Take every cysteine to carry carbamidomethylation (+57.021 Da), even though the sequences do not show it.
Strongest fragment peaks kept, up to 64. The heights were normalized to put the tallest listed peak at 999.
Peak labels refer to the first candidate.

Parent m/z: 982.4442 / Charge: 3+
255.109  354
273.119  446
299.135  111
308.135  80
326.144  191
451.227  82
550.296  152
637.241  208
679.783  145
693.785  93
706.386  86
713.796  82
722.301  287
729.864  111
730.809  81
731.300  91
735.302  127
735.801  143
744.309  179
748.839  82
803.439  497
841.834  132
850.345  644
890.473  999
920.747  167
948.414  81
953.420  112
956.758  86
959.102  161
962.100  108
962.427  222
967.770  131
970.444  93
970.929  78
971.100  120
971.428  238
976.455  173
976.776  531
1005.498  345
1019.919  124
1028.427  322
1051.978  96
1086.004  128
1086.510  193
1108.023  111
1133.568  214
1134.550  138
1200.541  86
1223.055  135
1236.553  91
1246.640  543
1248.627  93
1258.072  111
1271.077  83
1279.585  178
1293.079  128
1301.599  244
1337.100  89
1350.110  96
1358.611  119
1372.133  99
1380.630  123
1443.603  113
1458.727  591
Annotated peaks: no assignments
Possible peptides: no peptide assigned

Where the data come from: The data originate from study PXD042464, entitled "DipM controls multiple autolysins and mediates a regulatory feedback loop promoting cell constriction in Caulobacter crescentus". The origin of the sample is Caulobacter vibrioides. Recorded for this sample: strain: NA1000 derivative; material: cells; extract: anti-FLAG co-immunoprecipitation after formaldehyde crosslinking. The protease here was trypsin. Which instrument and fragmentation? Q Exactive Plus and HCD.